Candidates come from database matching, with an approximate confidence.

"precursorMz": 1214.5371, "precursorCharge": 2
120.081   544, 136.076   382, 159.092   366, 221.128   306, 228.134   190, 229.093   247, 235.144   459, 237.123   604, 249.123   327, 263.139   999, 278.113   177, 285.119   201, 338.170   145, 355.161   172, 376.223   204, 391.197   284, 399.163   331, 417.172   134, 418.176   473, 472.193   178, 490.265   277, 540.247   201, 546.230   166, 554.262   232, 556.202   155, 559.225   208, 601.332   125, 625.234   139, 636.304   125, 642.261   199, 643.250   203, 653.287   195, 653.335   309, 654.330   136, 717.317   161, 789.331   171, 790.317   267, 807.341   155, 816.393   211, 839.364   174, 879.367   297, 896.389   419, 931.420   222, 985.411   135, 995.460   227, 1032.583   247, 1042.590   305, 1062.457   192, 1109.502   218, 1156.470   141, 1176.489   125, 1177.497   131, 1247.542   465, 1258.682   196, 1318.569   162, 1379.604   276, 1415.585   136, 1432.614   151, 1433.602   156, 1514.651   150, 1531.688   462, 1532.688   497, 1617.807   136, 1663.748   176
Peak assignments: y2 +FA at 237.123, y3 +T at 338.170, y6 +NNS at 653.287, y7 +W at 839.364, y8 +G at 896.389, y9 +V at 995.460, y10 +N at 1109.502, b2 +VY at 263.139, b3 +I at 376.223, b4 +N at 490.265, b5 +Y at 653.335, b6 +Y at 816.393, b7 +D at 931.420, b8 +M at 1062.457, b9 +N at 1176.489, b10 +A at 1247.542, b11 +A at 1318.569, b12 +N at 1432.614, b13 +V at 1531.688, y8-NH3 at 879.367, b5-NH3 at 636.304, b12-NH3 at 1415.585, b13-NH3 at 1514.651, a2 at 235.144, TF-CO internal at 221.128, IN internal at 228.134, NN internal at 229.093, TF internal at 249.123, NY internal at 278.113, YIN internal at 391.197, NNST internal at 417.172, GWNN internal at 472.193, YINY internal at 554.262, NYYD internal at 556.202, imm F at 120.081, imm Y at 136.076, imm W at 159.092, b9 isotope at 1177.497, b13 isotope at 1532.688
ID: VYINYYDMNAANVGWNNSTFA via the M+1 peak 90%
Molecular formula: C110H151N27O34S
Calculated mass: 2426.0637 Da
Matched intensity: 69%
Bond coverage: 16 of 20
Taxon: Homo sapiens

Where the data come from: Taxonomy: Homo sapiens. The sample: material: cells; strain: 143B.TK- and its rho0 derivative (mixed); method: SILAC labelling, Q Exactive; silac mix: rho0 cells versus parental 143B.TK- cells. How were the ions fragmented? By HCD.